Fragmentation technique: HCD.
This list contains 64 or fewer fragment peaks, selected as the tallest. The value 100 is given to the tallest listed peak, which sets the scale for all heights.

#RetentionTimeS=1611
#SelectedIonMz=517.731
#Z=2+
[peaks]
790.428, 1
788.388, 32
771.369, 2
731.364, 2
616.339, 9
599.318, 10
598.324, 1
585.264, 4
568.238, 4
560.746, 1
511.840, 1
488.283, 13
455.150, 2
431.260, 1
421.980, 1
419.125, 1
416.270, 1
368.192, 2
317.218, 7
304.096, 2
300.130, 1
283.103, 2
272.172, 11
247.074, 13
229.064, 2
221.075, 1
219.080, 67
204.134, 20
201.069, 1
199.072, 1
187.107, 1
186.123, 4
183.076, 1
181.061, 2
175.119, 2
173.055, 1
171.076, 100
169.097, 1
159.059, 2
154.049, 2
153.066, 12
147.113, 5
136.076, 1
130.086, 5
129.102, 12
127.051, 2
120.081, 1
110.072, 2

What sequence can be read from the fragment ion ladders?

The 2+ precursor ion, m/z 517.731, has neutral mass 1033.447 Da.

y-ion series, C-terminus onward, starting at 19.018 (water plus a proton):
y1 147.113: +128.095 = K
y2 204.134: +57.021 = G
y3 317.218: +113.084 = L/I
y4 431.260: +114.042 = N
y5 488.283: +57.023 = G
y6 616.339: +128.056 = Q
y7 731.364: +115.025 = D
y8 788.388: +57.024 = G
Subtracting the last y ion from MH+: 246.07 = a gap that could be D + M

The b-ion series, read from the N-terminus, with a start of 1.007 (one proton):
b2 247.074: +246.067 = a gap that could be D + M
b3 304.096: +57.022 = G
b4 419.125: +115.029 = D

What the steps support is <246.067>GDQGNLGK; they leave the rest open. Read L as L or I.

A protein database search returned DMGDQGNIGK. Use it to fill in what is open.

- DM: calculated 246.067, observed 246.067
The whole peptide comes to 1033.450 Da, against 1033.447 measured.

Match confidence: very strong
Annotated peaks: {"a2": 219.080, "y8": 788.388, "y2": 204.134, "b2": 247.074, "y5": 488.283, "y1-18": 129.102, "y6-17": 599.318, "y6": 616.339, "y3": 317.218, "y1-17": 130.086, "y1": 147.113, "y2-18": 186.123, "b2-18": 229.064, "y7": 731.364, "y8-17": 771.369, "b3": 304.096, "GD internal": 173.055, "QGN internal": 300.130, "y2-17": 187.107, "y4": 431.260, "b4": 419.125}